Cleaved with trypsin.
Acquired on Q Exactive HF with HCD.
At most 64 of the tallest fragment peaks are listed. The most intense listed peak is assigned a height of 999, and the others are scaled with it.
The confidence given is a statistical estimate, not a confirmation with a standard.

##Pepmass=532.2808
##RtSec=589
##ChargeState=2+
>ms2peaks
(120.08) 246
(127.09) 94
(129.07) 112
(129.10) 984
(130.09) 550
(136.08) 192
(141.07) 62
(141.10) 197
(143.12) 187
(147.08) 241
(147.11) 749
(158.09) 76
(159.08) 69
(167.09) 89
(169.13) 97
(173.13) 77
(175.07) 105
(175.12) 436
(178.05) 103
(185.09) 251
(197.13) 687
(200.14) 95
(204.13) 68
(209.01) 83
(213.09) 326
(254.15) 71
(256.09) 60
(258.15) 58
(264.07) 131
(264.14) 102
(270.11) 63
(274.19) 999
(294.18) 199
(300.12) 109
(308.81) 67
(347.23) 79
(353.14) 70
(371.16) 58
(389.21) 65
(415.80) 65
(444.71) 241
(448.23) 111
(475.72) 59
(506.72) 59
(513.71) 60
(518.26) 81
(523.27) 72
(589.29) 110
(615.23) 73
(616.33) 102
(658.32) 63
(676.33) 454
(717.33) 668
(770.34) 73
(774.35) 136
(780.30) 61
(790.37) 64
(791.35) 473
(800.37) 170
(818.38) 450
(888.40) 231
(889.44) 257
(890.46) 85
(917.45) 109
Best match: [+57.0215]-AYRPGDTVK - 0.75
Precursor neutral mass: 1062.547 Da
Peaks accounted for:
m/z 147.11: y1
m/z 347.23: y3
m/z 616.33: y6
m/z 129.07: b1
m/z 448.23: b3
m/z 717.33: b6
m/z 818.38: b7
m/z 917.45: b8
m/z 129.10: y1-H2O
m/z 130.09: y1-NH3
m/z 800.37: b7-H2O
m/z 264.14: a2
m/z 270.11: int(PGD)
m/z 371.16: int(PGDT)
m/z 136.08: immonium Y